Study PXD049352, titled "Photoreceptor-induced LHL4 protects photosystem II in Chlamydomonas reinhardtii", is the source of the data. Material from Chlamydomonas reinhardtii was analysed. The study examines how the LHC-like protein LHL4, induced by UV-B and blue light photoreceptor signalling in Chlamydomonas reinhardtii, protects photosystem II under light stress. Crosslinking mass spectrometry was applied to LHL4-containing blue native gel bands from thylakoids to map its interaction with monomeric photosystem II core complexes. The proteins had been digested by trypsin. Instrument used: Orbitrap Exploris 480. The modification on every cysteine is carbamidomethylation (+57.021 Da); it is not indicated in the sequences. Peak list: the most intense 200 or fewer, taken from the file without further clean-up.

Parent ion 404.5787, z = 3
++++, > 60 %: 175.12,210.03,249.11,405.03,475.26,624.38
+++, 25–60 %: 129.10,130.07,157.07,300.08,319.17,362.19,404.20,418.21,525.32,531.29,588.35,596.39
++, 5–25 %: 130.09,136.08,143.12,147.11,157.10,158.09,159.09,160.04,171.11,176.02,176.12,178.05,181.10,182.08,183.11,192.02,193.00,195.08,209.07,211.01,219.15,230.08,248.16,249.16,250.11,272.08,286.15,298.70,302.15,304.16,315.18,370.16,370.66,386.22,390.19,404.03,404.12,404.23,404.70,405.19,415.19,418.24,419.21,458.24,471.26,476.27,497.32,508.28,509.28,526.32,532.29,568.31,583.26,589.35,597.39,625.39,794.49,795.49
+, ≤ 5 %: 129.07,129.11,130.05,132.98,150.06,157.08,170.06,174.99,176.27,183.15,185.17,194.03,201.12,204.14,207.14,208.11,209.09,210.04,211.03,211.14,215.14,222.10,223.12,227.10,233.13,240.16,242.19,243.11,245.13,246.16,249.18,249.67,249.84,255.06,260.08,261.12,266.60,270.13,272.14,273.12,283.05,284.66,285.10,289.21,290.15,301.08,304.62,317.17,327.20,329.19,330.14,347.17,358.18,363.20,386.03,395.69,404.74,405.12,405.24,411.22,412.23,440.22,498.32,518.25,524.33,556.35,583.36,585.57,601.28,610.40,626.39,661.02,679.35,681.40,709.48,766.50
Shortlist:
  TGRPIVLGVGSR | 99%
Mods: none
Error: -0.3 ppm
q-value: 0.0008
Source protein: Uncharacterized protein (CHLRE_12g522100v5, A8J5U5)
Location: 101-112
Protein's organism: Chlamydomonas reinhardtii
What each peak is:
b3++: 158.09
y1+: 175.12
y1+ M+1: 176.12
y2-NH3+: 245.13
y3-NH3+: 302.15
b3+: 315.18
y3+: 319.17
internal-LGVG: 327.20
b4+: 412.23
y4+: 418.24
y5-NH3+: 458.24
y5+: 475.26
y5+ M+1: 476.27
a5+: 497.32
a5+ M+1: 498.32
b5+: 525.32
b5+ M+1: 526.32
y6+: 588.35
y6+ M+1: 589.35
a6+: 596.39
a6+ M+1: 597.39
b6+: 624.38
b6+ M+1: 625.39
b6+ M+2: 626.39
a8+: 766.50
b8+: 794.49
b8+ M+1: 795.49